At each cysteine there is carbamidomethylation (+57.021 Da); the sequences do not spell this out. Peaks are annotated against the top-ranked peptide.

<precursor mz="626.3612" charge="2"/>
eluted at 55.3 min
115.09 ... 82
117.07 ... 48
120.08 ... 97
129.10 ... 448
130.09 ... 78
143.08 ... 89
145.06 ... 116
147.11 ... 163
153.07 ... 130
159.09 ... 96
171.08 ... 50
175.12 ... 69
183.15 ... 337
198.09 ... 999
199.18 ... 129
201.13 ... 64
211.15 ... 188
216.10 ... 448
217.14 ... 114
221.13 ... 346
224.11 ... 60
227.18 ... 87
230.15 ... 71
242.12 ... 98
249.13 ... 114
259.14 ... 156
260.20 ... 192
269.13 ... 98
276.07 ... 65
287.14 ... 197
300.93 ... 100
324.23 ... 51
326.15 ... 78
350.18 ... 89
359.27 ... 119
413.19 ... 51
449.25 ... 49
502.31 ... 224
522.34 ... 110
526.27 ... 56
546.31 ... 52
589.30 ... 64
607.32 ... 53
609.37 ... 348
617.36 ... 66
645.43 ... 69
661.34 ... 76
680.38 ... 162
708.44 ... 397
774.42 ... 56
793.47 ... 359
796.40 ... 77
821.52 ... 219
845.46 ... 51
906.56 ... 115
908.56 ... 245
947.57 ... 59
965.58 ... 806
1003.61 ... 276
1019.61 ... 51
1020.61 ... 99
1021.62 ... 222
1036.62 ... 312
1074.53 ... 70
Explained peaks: 147.11 y_1, 260.20 y_2, 359.27 y_3, 522.34 y_4, 609.37 y_5, 708.44 y_6, 821.52 y_7, 908.56 y_8, 965.58 y_9, 1036.62 y_10, 145.06 b_2, 216.10 b_3, 287.14 b_4, 129.10 y_1-H2O, 130.09 y_1-NH3, 947.57 y_9-H2O, 198.09 b_3-H2O, 269.13 b_4-H2O, 326.15 b_5-H2O, 413.19 b_6-H2O, 526.27 b_7-H2O, 117.07 a_2, 259.14 a_4, 617.36 parent-H2O²⁺, 115.09 int(AA-CO), 143.08 int(AA), 201.13 int(SL), 350.18 int(VSY), 449.25 int(VSYV)
First choice: GSAAGSLVSYVLK
Confidence: 0.99
Modifications: none
Molecular formula: C56H94N14O18
Mass error: +16.6 ppm
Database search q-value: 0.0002
Order not fixed by the main ion series: G1-S2

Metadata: Conditions of this sample: material: bacterial cells; medium: meat simulation medium; time: exponential growth phase. Protease: trypsin. The instrument was Q Exactive HF-X, and the fragmentation method was HCD.